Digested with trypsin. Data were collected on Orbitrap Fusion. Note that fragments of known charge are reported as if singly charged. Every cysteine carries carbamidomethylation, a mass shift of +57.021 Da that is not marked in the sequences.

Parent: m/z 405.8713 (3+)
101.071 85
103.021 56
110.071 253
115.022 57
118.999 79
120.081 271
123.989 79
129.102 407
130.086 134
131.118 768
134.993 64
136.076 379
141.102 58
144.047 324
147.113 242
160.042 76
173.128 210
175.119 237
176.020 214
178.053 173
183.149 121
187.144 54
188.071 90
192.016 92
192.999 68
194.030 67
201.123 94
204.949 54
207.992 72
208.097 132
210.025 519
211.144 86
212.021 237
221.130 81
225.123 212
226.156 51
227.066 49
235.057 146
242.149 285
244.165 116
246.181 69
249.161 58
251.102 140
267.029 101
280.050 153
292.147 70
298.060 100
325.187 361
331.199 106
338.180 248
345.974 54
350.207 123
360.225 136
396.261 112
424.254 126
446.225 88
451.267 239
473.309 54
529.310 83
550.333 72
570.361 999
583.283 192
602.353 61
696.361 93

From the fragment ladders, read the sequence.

The neutral mass of the precursor (m/z 405.8713, 3+) is 1214.592 Da.

The y series is read from the C-terminus and starts from water plus a proton (19.018):
y1 147.113: +128.095 = K
y2 244.165: +97.052 = P
y3 331.199: +87.034 = S
y4 446.225: +115.026 = D
y5 583.283: +137.058 = H
y6 696.361: +113.078 = L/I
From the last y ion up to MH+: 519.24 = an unassigned stretch

So far the sequence reads [gap 519.24]LHDSPK, with masses in place of the unread parts. I and L are not distinguished.

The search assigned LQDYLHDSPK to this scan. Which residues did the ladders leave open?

The gap of 519.24 is LQDY, calculated 519.233.
Whole peptide: calculated 1214.593 Da, measured 1214.592.

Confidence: 0.99
Matched peaks:
101.071: immonium Q
110.071: immonium H
129.102: y1-H2O
130.086: y1-NH3
136.076: immonium Y
147.113: y1
225.123: b2-NH3
226.156: y2-H2O
242.149: b2
244.165: y2
292.147: y5++
331.199: y3
446.225: y4
583.283: y5
696.361: y6